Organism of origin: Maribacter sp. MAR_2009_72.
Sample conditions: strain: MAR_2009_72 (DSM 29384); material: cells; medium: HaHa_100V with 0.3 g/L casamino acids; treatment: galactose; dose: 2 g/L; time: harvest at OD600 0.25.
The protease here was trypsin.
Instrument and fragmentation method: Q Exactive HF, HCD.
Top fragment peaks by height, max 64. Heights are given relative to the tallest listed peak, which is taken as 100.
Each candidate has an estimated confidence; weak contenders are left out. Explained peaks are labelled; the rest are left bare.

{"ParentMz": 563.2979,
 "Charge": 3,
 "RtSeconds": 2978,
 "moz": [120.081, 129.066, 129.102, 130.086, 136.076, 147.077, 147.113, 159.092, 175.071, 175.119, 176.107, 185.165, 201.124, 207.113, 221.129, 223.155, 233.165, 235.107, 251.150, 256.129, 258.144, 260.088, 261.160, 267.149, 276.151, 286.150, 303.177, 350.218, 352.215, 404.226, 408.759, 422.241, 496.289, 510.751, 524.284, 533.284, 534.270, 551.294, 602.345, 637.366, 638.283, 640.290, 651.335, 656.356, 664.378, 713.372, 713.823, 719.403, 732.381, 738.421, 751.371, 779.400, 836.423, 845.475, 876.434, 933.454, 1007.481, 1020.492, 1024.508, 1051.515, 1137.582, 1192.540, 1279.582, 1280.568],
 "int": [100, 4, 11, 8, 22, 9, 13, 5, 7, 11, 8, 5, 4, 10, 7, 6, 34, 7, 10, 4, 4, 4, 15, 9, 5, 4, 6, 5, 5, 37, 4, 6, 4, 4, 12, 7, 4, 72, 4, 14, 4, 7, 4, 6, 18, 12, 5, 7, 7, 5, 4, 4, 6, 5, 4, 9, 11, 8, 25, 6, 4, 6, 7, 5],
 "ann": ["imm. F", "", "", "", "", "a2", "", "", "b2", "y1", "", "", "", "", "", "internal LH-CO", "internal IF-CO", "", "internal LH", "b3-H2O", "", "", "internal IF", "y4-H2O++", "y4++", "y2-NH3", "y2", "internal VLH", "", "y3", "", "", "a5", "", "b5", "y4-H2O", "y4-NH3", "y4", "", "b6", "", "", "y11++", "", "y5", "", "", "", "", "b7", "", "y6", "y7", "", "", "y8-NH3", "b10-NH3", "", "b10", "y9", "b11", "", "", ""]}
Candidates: {"SSVLHITNGDIFTQR": "almost certain"}
Formula: C73H118N22O24; Calculated mass: 1686.8689 Da; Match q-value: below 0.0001; Observed mass: 1686.872 Da; Order not fixed by the main ion series: V3-L4